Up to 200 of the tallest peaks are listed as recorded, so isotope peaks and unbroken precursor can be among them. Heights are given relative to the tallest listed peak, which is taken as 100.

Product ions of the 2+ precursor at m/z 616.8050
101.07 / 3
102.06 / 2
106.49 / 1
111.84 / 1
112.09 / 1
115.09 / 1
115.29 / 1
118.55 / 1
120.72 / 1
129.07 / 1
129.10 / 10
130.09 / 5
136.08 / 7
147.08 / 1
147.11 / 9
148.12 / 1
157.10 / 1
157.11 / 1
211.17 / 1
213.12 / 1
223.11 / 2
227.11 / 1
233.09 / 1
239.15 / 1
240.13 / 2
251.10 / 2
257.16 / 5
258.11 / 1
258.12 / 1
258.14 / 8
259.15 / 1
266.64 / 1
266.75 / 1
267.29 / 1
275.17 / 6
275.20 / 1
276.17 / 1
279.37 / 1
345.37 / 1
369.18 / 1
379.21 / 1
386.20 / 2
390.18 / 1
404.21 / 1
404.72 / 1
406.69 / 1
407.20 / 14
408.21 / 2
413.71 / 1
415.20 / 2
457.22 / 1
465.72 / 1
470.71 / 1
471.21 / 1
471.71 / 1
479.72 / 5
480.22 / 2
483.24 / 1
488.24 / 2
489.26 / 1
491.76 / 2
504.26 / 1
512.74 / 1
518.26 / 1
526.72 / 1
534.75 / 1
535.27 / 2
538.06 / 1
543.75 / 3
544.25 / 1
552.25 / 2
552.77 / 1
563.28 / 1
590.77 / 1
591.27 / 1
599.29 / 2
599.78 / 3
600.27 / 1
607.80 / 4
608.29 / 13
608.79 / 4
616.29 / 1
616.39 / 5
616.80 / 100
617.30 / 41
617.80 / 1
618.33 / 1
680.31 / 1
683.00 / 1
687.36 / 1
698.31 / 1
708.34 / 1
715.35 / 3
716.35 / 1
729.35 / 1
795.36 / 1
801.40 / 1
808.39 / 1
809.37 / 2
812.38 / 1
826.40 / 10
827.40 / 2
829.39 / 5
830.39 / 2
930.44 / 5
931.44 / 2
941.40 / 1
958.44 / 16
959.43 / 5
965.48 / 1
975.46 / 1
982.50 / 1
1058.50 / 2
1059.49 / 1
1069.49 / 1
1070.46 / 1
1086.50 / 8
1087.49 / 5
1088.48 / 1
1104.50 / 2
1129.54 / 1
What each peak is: 101.07: Q immonium, 102.06: E immonium, 112.09: R-NH3 immonium, 129.10: y1-H2O+, 130.09: y1-NH3+, 136.08: Y immonium, 147.11: y1+, 148.12: y1+ isotope, 223.11: a2+, 233.09: b2-H2O+, 251.10: b2+, 257.16: y2-H2O+, 258.11: internal EQ, 258.14: y2-NH3+, 259.15: y2-NH3+ isotope, 275.17: y2+, 276.17: y2+ isotope, 379.21: a3+, 386.20: y3-H2O+, 390.18: b3-NH3+, 404.21: y3+, 406.69: b7-NH3++, 407.20: b3+, 408.21: b3+ isotope, 413.71: y7++, 415.20: b7++, 470.71: b8-H2O++, 471.21: b8-NH3++, 471.71: b8-NH3++ isotope, 479.72: b8++, 480.22: b8++ isotope, 483.24: y8-NH3++, 491.76: y8++, 504.26: b4+, 518.26: y4+, 534.75: b9-H2O++, 535.27: y9++, 543.75: b9++, 544.25: b9++ isotope, 607.80: parent-H2O++, 608.29: parent-NH3++, 608.79: parent-NH3++ isotope, 616.80: parent++, 617.30: parent++ isotope, 617.80: parent++ 2nd isotope, 687.36: a6+, 715.35: b6+, 716.35: b6+ isotope, 729.35: y6+, 801.40: a7+, 808.39: y7-H2O+, 809.37: y7-NH3+, 826.40: y7+, 827.40: y7+ isotope, 829.39: b7+, 830.39: b7+ isotope, 930.44: a8+, 931.44: a8+ isotope, 941.40: b8-NH3+, 958.44: b8+, 959.43: b8+ isotope, 965.48: y8-NH3+, 982.50: y8+, 1058.50: a9+, 1059.49: a9+ isotope, 1086.50: b9+, 1087.49: b9+ isotope
Leading candidate: YSRPPNNEQK (confidence 99%)
Mods: none | Precursor mass error: +0.7 ppm | Share of listed intensity explained: 88% | Bond coverage: 8 of 9 | Residues whose order the peaks leave open: P5-N6

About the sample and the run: The sample was sourced from Marchantia polymorpha. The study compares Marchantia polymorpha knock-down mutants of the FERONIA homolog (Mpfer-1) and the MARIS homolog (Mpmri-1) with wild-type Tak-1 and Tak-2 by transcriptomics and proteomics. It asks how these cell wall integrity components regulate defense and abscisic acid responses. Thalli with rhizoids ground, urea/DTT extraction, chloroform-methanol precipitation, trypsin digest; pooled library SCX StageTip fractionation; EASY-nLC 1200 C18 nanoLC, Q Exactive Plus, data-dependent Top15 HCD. Sample conditions: run type: fraction series; material: thallus with rhizoids; pooled conditions: Tak-1, Tak-2, Mpfer-1, Mpmri-1; extract: strong cation exchange fractionation; fraction: SCX fraction 8. The protein sample was treated with trypsin for digestion. Fragment spectra were generated by HCD and measured on Q Exactive Plus.